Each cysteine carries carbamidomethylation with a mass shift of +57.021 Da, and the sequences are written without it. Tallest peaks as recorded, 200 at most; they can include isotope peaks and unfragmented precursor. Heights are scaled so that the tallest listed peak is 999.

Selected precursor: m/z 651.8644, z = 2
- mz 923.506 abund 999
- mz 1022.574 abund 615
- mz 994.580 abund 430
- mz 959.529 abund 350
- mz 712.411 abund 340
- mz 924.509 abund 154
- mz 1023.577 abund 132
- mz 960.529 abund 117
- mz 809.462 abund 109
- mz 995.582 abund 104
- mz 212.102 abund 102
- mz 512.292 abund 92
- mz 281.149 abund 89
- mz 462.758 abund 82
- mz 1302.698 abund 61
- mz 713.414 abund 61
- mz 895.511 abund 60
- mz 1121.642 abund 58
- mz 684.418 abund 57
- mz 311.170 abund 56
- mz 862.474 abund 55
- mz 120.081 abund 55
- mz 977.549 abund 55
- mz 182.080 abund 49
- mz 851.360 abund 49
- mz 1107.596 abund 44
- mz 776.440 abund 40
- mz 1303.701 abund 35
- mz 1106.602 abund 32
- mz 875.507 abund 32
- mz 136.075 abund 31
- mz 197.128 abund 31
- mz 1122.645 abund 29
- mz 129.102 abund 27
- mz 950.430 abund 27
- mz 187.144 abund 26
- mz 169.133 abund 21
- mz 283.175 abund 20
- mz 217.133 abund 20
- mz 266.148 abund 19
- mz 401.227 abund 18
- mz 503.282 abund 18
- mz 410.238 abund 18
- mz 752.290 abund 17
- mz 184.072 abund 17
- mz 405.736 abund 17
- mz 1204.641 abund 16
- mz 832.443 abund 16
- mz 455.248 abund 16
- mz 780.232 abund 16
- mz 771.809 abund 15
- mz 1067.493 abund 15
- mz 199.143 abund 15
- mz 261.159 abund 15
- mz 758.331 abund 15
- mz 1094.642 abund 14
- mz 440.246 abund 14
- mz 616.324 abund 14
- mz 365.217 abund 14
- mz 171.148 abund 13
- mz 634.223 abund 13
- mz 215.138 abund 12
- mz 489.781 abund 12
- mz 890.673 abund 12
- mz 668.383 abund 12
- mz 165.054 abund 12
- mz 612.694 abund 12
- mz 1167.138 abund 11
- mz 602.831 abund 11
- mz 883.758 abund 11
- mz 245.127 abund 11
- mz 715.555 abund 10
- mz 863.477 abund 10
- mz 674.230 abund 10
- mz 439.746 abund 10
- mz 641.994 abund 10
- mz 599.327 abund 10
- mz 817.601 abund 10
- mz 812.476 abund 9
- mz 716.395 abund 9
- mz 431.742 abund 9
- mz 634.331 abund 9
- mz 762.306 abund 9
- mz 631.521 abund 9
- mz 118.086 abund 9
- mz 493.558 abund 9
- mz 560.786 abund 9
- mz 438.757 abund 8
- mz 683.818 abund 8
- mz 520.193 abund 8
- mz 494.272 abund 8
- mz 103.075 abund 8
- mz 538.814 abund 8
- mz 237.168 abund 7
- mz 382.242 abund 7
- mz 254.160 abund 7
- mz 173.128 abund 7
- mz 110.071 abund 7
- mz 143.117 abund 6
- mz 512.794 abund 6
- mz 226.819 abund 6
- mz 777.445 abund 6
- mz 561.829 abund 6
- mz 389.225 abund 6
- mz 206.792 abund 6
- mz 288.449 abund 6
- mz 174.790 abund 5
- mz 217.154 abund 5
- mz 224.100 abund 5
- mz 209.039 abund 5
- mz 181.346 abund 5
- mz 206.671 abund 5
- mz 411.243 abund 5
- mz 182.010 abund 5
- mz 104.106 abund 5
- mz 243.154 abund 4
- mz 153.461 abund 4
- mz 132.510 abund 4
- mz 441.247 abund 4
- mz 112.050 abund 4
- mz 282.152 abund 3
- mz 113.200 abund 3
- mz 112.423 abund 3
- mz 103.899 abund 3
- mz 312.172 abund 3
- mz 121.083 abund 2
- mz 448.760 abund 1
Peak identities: y1 +Y 182.08 | y2 +V 281.15 | b2 +FP 245.13 | b3 +R 401.23 | b5 +PT 599.33 | b6 +L 712.41 | b7 +P 809.46 | b8 +N 923.51 | b9 +V 1022.57 | b10 +V 1121.64 | b9-NH3^2 503.28 | a2 217.13 | a6 684.42 | a8 895.51 | a9 994.58 | internal VV-CO 171.15 | internal TL-CO 187.14 | internal TL-H2O 197.13 | internal VV 199.14 | internal PN 212.10 | internal TL 215.14 | internal PR 254.16 | internal PNV 311.17 | internal PNVV 410.24 | imm(F) 120.08 | imm(Y) 136.08 | imm(F) iso1 121.08 | y2 iso1 282.15 | internal PNV iso1 312.17 | internal PNVV iso1 411.24 | b6 iso1 713.41 | b8 iso1 924.51 | a9 iso1 995.58 | b9 iso1 1023.58 | b10 iso1 1122.65
Match: FPRPTLPNVVY [near certain, 99%]
Elemental formula: C63H95N15O15
Matched intensity: 67%
Bonds covered: 8 of 10
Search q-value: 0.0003
Protein match: 2-hydroxyacylsphingosine 1-beta-galactosyltransferase (UGT8, Q16880)
Order not shown by the fragments: F1-P2, P4-T5

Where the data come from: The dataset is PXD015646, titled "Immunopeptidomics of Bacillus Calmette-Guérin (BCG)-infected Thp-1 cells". Experimental condition: organism: Homo sapiens infected with Mycobacterium bovis BCG; strain: THP-1; material: macrophage-like cells (PMA-differentiated); treatment: infection with BCG-GFP; extract: HLA class I-bound peptides (W6/32 immunoprecipitation); fraction: pooled odd HPLC fractions. These are peptides measured without any protease digest. Acquisition was done on Orbitrap Fusion Lumos.